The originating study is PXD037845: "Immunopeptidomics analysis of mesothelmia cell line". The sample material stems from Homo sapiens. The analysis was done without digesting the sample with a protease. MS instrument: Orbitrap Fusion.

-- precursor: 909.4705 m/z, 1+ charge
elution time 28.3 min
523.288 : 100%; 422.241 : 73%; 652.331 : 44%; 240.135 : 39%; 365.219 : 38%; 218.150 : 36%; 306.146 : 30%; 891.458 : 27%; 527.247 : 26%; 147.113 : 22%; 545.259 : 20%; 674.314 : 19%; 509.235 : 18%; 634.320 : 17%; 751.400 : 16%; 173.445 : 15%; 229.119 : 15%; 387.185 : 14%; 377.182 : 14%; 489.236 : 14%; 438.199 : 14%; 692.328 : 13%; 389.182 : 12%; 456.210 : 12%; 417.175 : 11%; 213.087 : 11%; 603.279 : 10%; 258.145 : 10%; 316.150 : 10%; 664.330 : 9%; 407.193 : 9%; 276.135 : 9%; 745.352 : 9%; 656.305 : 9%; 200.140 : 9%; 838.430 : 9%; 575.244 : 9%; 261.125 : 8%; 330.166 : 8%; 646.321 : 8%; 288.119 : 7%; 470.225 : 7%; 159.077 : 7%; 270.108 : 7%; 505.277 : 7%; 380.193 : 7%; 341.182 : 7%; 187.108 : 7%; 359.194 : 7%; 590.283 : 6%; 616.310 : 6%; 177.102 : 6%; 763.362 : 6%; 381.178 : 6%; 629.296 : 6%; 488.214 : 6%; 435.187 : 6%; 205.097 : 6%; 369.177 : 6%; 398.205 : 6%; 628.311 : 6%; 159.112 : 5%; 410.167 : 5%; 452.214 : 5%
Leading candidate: ASVETGFAK [high, 99%]
Molecular formula: C40H64N10O14 | Monoisotopic mass: 908.4603 Da | Matched intensity: 72% | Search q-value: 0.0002 | Stretches of unproven order: none
Marked peaks: 147.11 y1, 159.08 b2, 159.11 internal-SV-CO, 177.10 internal-GF-CO, 187.11 internal-SV, 200.14 y2-H2O, 205.10 internal-GF, 218.15 y2, 229.12 internal-VE, 258.15 b3, 270.11 internal-ETG-H2O, 276.14 internal-GFA, 288.12 internal-ETG, 306.15 internal-TGF, 316.15 internal-SVE, 330.17 internal-VET, 359.19 a4, 365.22 y3, 369.18 b4-H2O, 377.18 internal-TGFA, 387.19 b4, 422.24 y4, 435.19 internal-ETGF, 470.23 b5-H2O, 505.28 y5-H2O, 523.29 y5, 527.25 b6-H2O, 545.26 b6, 634.32 y6-H2O, 652.33 y6, 664.33 a7, 674.31 b7-H2O, 692.33 b7, 745.35 b8-H2O, 751.40 y7, 763.36 b8, 838.43 y8, 891.46 p-H2O